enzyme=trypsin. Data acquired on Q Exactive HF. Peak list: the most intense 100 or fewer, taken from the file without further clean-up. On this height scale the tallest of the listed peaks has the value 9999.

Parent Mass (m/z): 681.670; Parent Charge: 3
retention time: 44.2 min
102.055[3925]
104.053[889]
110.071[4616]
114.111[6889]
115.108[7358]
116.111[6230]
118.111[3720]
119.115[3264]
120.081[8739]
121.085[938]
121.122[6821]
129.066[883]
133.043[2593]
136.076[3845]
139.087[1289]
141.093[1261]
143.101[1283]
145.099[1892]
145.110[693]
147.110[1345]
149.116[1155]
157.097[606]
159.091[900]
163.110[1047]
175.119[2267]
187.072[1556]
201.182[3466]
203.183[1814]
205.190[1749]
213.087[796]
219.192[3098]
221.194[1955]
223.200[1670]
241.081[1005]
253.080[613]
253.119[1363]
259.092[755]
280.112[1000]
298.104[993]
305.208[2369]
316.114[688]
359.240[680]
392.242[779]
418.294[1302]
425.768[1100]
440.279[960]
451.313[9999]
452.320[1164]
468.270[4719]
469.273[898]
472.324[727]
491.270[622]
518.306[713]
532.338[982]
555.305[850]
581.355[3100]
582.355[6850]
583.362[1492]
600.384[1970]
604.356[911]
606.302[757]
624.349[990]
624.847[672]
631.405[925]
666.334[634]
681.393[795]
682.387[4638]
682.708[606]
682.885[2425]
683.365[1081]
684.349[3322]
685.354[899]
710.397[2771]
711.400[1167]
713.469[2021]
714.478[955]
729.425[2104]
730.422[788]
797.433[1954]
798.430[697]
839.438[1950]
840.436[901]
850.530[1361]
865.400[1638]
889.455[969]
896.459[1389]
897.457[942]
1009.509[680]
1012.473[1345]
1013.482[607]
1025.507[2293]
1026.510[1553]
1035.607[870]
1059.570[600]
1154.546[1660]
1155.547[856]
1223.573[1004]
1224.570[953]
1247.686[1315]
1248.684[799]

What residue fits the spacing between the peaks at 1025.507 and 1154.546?
Gap: 129.039 | Match: glutamate (E) | Residue mass: 129.043

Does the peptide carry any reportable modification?
Yes - an iTRAQ 8-plex tag on the N-terminus, carbamidomethylation on C8 and an iTRAQ 8-plex tag on K11.

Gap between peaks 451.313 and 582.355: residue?
The interval measures 131.042 and matches methionine (M), residue mass 131.040.

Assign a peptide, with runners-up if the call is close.
[+304.2054]-YLEEGEEC[+57.0215]FMK[+304.2054]
Estimated probability: 99%

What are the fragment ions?
y_1 +K[+304.2054]	451.313
y_2 +M	582.355
y_3 +F	729.425
y_4 +C[+57.0215]	889.455
b_1 +[+304.2054]-Y	468.270
b_2 +L	581.355
b_3 +E	710.397
b_4 +E	839.438
b_5 +G	896.459
b_6 +E	1025.507
b_7 +E	1154.546
a_1	440.279
int(EEG-H2O)	298.104
int(EEG)	316.114
Imm-E	102.055
Imm-M	104.053
Imm-C(cam)	133.043
Imm-Y	136.076
whole tag	305.208
tag reporter	114.111
tag reporter	115.108
tag reporter	116.111
tag reporter	118.111
tag reporter	119.115
tag reporter	121.122
y_1 isotope	452.320
b_1 isotope	469.273
y_2 isotope	583.362
b_3 isotope	711.400
y_3 isotope	730.422
b_4 isotope	840.436
b_5 isotope	897.457
b_6 isotope	1026.510
b_7 isotope	1155.547

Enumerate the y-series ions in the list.
y1, y2, y3 and y4.